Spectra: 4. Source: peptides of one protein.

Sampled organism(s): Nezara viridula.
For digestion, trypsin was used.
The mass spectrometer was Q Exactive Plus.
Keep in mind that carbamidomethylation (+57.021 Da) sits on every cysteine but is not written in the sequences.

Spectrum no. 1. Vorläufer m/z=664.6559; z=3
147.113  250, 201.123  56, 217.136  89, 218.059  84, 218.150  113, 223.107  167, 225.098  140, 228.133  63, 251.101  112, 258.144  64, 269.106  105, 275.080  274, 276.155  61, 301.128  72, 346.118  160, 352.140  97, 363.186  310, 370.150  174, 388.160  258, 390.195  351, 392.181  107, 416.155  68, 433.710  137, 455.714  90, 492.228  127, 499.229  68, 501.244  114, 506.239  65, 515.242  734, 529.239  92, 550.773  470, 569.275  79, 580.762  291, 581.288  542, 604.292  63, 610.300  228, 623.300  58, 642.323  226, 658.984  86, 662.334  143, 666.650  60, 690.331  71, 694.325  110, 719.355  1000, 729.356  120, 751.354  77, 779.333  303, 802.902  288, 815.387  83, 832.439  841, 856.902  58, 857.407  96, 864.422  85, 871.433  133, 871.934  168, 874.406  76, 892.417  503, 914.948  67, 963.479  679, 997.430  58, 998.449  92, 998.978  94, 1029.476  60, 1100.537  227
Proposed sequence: YSHYDLIHMIGGIESEK [0.99]
Ions assigned: 147.113 y1 +K, 276.155 y2 +E, 363.186 y3 +S, 492.228 y4 +E, 662.334 y6 +GI, 719.355 y7 +G, 832.439 y8 +I, 963.479 y9 +M, 1100.537 y10 +H, 550.773 y10++, 802.902 y14++, 871.433 y15++ +H, 581.288 y15+++, 914.948 y16++ +S, 610.300 y16+++, 251.101 b2 +YS, 388.160 b3 +H, 779.333 b6 +YDL, 892.417 b7 +I, 1029.476 b8 +H, 515.242 b8++, 580.762 b9++ +M, 694.325 b12++ +IGG, 815.387 b14++ +IE, 258.144 y2-H2O, 370.150 b3-H2O, 874.406 b7-H2O, 506.239 b8-H2O++, 223.107 a2, 864.422 a7, 658.984 prec-NH3+++, 225.098 int SH, 228.133 int IGG, 269.106 int HM, 301.128 int HY, 392.181 int YDL, 416.155 int HYD, 529.239 int HYDL, 871.934 y15++ M+1

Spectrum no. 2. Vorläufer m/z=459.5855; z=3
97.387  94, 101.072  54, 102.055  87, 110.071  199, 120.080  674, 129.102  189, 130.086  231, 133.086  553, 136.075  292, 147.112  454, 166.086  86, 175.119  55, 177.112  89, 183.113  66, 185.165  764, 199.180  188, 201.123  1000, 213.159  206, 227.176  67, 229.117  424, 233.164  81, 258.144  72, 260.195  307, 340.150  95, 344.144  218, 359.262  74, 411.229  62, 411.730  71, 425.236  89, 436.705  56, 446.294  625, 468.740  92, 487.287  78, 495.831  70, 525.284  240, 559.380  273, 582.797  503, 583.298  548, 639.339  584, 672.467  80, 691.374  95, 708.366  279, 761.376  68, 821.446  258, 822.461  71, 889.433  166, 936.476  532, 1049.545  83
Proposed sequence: VLDLDLFREEK [0.99]
Ions assigned: 147.112 y1 +K, 708.366 y5, 821.446 y6 +L, 411.229 y6++, 936.476 y7 +D, 468.740 y7++, 525.284 y8++ +L, 582.797 y9++ +D, 639.339 y10++ +L, 213.159 b2 +VL, 129.102 y1-H2O, 130.086 y1-NH3, 258.144 y2-H2O, 185.165 a2, 201.123 int LD-CO, 229.117 int LD, 344.144 int DLD, 102.055 imm E, 120.080 imm F, 583.298 y9++ M+1

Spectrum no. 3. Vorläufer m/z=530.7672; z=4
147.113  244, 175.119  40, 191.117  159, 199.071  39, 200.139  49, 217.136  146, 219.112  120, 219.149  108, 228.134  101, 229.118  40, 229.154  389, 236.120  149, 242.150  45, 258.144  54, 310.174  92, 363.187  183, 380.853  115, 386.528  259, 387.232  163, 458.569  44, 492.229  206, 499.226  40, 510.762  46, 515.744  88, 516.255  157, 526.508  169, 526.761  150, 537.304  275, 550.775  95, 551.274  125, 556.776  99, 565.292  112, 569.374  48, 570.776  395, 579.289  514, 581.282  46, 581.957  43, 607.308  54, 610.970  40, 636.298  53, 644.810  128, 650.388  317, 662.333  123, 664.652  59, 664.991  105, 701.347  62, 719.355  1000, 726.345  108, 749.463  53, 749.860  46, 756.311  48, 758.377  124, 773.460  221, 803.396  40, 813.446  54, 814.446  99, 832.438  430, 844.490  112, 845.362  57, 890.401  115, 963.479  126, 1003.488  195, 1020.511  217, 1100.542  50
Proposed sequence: KYSHYDLIHMIGGIESEK [0.99]
Ions assigned: 147.113 y1 +K, 363.187 y3 +SE, 492.229 y4 +E, 662.333 y6 +GI, 719.355 y7 +G, 832.438 y8 +I, 963.479 y9 +M, 1100.542 y10 +H, 550.775 y10++, 607.308 y11++ +I, 581.282 y15+++, 664.652 y17+++ +YS, 516.255 b4, 1020.511 b8, 510.762 b8++, 579.289 b9++ +H, 386.528 b9+++, 644.810 b10++ +M, 701.347 b11++ +I, 758.377 b13++ +GG, 258.144 y2-H2O, 499.226 b4-NH3, 890.401 b7-NH3, 1003.488 b8-NH3, 570.776 b9-NH3++, 636.298 b10-NH3++, 749.860 b13-NH3++, 526.508 prec-NH3++++, 228.134 int IGG, 229.118 int DL, 526.761 prec-NH3++++ M+1, 551.274 y10++ M+1, 664.991 y17+++ M+1

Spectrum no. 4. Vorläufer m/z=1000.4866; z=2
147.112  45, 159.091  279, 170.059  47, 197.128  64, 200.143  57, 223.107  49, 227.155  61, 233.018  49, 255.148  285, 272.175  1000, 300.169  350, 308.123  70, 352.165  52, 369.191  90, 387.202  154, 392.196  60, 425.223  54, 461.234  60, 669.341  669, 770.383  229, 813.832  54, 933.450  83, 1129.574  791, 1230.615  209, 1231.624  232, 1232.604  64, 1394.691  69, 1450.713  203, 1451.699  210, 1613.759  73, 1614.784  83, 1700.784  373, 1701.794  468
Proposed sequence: WISYGYTPVYTPFFMK [0.99]
Ions assigned: 147.112 y1 +K, 425.223 y3 +FM, 669.341 y5 +PF, 770.383 y6 +T, 933.450 y7 +Y, 1129.574 y9 +PV, 1230.615 y10 +T, 1450.713 y12 +GY, 1613.759 y13 +Y, 1700.784 y14 +S, 300.169 b2 +WI, 387.202 b3 +S, 369.191 b3-H2O, 272.175 a2, 197.128 int PV, 308.123 int SYG, 392.196 int PFF, 461.234 int YTPV, 159.091 imm W, 1231.624 y10 M+1, 1701.794 y14 M+1

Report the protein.
serine--tRNA ligase (NEZAVI_LOCUS10648, A0A9P0HH46).

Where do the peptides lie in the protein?
VLDLDLFREEK (2-12), KYSHYDLIHMIGGIESEK (253-270), YSHYDLIHMIGGIESEK (254-270), WISYGYTPVYTPFFMK (301-316).

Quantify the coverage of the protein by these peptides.
The protein has 578 residues and they cover 45 of them (8%).